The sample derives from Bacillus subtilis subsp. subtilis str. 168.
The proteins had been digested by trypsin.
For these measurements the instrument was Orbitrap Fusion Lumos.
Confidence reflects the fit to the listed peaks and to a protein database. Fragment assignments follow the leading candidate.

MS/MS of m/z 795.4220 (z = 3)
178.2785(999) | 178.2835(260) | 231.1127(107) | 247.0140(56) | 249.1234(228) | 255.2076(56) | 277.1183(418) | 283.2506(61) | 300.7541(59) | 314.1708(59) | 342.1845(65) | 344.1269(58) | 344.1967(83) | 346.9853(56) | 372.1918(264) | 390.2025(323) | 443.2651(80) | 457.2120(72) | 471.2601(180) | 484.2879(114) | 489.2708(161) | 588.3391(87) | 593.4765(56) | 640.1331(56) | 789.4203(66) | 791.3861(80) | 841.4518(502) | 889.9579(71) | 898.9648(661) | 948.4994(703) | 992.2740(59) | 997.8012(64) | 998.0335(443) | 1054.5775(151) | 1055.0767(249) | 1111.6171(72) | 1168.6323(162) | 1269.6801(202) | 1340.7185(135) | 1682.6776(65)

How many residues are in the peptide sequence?
Residues: 23.

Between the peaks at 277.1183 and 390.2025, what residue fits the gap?
Gap of 113.0842 observed, consistent with residue mass 113.0841 for leucine or isoleucine (L/I).

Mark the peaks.
484.2879 (y4) | 1111.6171 (y11) | 1168.6323 (y12) | 1269.6801 (y13) | 1340.7185 (y14) | 841.4518 (y17^2+) | 898.9648 (y18^2+) | 948.4994 (y19^2+) | 998.0335 (y20^2+) | 277.1183 (b2) | 390.2025 (b3) | 489.2708 (b4) | 588.3391 (b5) | 889.9579 (y18-H2O^2+) | 372.1918 (b3-H2O) | 471.2601 (b4-H2O) | 249.1234 (a2) | 789.4203 (precursor-H2O^3+) | 314.1708 (int. VVD) | 342.1845 (int. PML) | 344.1269 (int. DPM) | 457.2120 (int. DPML)

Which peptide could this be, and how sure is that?
EFIVVDPMLATGGSAVEAIHSLK (very strong)

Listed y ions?
y4, y11, y12, y13, y14, y17, y18, y19 and y20.

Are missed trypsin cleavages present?
Missed cleavages: none.